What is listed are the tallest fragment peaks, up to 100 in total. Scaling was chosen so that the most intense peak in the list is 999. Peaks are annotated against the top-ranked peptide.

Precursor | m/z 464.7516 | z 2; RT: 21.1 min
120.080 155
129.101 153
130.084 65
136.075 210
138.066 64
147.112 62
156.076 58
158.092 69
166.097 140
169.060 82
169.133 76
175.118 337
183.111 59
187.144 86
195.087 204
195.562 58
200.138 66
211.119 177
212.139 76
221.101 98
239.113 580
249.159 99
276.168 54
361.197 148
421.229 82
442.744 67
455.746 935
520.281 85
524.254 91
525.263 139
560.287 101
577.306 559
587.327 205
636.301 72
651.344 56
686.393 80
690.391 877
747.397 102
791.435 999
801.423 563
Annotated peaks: 791.435 (y7); 455.746 (prec-H2O++); 690.391 (y6); 239.113 (b2); 577.306 (y5); 175.118 (y1); 211.119 (a2); 120.080 (imm. F); 221.101 (b2-H2O); 520.281 (y4); 158.092 (y1-NH3); 276.168 (y2)
Candidates:
- HTIGPFTR - 99%
PTMs: none
Calculated mass: 927.4926 Da
Cleavages seen: 6 of 7
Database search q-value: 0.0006
Protein match: Structural maintenance of chromosomes protein 1 (him-1, O01789)
Position in protein: 31-38
Species: Caenorhabditis elegans

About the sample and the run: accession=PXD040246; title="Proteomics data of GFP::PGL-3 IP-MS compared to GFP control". The sample originates from Caenorhabditis elegans. Sample details: material: embryos; treatment: heat stress (26 °C); extract: GFP-Trap immunoprecipitation. Protease used: trypsin. Run on Orbitrap Exploris 480, fragmented with HCD.